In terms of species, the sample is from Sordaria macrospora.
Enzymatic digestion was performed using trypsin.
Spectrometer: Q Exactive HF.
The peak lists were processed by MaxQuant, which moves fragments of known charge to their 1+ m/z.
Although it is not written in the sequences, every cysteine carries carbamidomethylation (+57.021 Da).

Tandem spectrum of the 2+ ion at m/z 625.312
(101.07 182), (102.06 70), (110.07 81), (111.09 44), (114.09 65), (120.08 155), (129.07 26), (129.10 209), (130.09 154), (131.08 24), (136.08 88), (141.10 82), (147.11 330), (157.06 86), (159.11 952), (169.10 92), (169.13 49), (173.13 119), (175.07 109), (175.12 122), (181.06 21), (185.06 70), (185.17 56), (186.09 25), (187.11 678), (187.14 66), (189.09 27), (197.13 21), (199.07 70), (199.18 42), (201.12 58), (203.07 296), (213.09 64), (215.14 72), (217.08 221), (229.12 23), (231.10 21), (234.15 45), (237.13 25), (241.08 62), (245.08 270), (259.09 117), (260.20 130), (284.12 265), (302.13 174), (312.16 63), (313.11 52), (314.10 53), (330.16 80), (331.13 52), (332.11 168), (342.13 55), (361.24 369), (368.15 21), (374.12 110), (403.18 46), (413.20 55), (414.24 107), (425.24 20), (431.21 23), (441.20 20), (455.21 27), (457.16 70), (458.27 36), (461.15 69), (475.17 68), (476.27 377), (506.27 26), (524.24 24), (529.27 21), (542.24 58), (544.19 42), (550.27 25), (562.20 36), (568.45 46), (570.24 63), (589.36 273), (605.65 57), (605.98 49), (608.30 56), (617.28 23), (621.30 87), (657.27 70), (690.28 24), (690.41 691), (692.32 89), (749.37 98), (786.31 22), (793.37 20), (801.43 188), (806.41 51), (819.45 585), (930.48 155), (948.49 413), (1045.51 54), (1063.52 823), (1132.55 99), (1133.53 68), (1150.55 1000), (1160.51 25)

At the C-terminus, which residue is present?
Lysine [K].

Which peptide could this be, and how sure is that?
VSDEETLDTIK, probability 99%

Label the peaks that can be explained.
1150.55	y10
159.11	a2
1063.52	y9
690.41	y6
187.11	b2
819.45	y7
948.49	y8
476.27	y4
361.24	y3
147.11	y1
203.07	internal-SD
589.36	y5
245.08	internal-DE
284.12	b3-H2O
217.08	internal-DT
129.10	y1-H2O
801.43	y7-H2O
302.13	b3
332.11	internal-SDE
930.48	y8-H2O
130.09	y1-NH3
260.20	y2
259.09	internal-EE
374.12	internal-DEE
175.07	internal-SD-CO
1132.55	y10-H2O
169.10	b2-H2O
330.16	internal-TLD
215.14	internal-TL
185.06	internal-SD-H2O
102.06	imm E
199.07	internal-DT-H2O
461.15	internal-SDEE
475.17	internal-DEET
1133.53	y10-NH3
187.14	internal-TL-CO
213.09	internal-ET-H2O
312.16	internal-TLD-H2O
241.08	internal-EE-H2O
201.12	internal-LD-CO
1045.51	y9-H2O
314.10	internal-SDE-H2O
458.27	y4-H2O
189.09	internal-DT-CO
229.12	internal-LD
431.21	internal-TLDT
197.13	internal-TL-H2O
231.10	internal-ET

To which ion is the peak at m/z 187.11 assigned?
m/z 187.11 corresponds to b2, i.e. the first 2 residues (VS), charge 1+.